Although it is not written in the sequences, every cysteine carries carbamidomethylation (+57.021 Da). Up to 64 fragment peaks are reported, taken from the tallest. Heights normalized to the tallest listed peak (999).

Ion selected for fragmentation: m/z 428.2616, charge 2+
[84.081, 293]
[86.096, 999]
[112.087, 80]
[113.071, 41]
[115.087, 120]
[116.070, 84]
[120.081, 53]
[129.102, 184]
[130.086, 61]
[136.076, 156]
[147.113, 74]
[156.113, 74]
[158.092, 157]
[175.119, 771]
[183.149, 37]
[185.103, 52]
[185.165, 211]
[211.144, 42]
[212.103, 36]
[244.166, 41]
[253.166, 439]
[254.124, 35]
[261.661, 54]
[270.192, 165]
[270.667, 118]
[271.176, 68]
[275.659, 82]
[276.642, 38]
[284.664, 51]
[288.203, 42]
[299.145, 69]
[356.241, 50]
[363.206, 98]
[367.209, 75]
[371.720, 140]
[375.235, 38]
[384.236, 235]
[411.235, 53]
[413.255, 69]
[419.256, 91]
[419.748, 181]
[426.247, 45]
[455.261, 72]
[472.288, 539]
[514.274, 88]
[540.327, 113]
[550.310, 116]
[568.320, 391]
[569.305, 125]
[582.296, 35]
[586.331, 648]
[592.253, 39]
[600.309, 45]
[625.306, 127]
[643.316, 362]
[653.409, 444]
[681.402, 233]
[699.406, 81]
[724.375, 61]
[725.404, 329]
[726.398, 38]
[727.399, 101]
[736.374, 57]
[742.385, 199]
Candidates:
1) IRNPSIR [almost certain, 98%]
Modifications: none | Molecular formula: C36H66N14O10 | Theoretical neutral mass: 854.5086 Da | Precursor mass error: +0.0 ppm | Intensity explained: 68% | Bond coverage: 6 of 6 | Order taken from the database: none
Peak assignments:
[84.081, 293] "?"
[86.096, 999] "imm(L/I)"
[112.087, 80] "imm(R-NH3)"
[113.071, 41] "?"
[115.087, 120] "?"
[116.070, 84] "?"
[120.081, 53] "?"
[129.102, 184] "?"
[130.086, 61] "?"
[136.076, 156] "?"
[147.113, 74] "?"
[156.113, 74] "?"
[158.092, 157] "y1-NH3"
[175.119, 771] "y1"
[183.149, 37] "?"
[185.103, 52] "?"
[185.165, 211] "?"
[211.144, 42] "?"
[212.103, 36] "NP internal"
[244.166, 41] "?"
[253.166, 439] "b2-NH3"
[254.124, 35] "?"
[261.661, 54] "?"
[270.192, 165] "b2"
[270.667, 118] "?"
[271.176, 68] "y2-NH3"
[275.659, 82] "b5-H2O(2+)"
[276.642, 38] "?"
[284.664, 51] "b5(2+)"
[288.203, 42] "y2"
[299.145, 69] "?"
[356.241, 50] "a3"
[363.206, 98] "y6-NH3(2+)"
[367.209, 75] "b3-NH3"
[371.720, 140] "y6(2+)"
[375.235, 38] "y3"
[384.236, 235] "b3"
[411.235, 53] "?"
[413.255, 69] "?"
[419.256, 91] "precursor-H2O(2+)"
[419.748, 181] "precursor-NH3(2+)"
[426.247, 45] "?"
[455.261, 72] "y4-NH3"
[472.288, 539] "y4"
[514.274, 88] "?"
[540.327, 113] "a5"
[550.310, 116] "b5-H2O"
[568.320, 391] "b5"
[569.305, 125] "y5-NH3"
[582.296, 35] "?"
[586.331, 648] "y5"
[592.253, 39] "?"
[600.309, 45] "?"
[625.306, 127] "?"
[643.316, 362] "?"
[653.409, 444] "a6"
[681.402, 233] "b6"
[699.406, 81] "?"
[724.375, 61] "?"
[725.404, 329] "y6-NH3"
[726.398, 38] "?"
[727.399, 101] "?"
[736.374, 57] "?"
[742.385, 199] "?"

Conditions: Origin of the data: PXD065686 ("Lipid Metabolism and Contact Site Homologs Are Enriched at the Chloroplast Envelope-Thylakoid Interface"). Taxon: Lathyrus oleraceus. Sample conditions: material: chloroplast membrane fraction; extract: sucrose gradient membrane fraction, in-gel tryptic digest. Digested with trypsin. Spectra from Orbitrap Eclipse.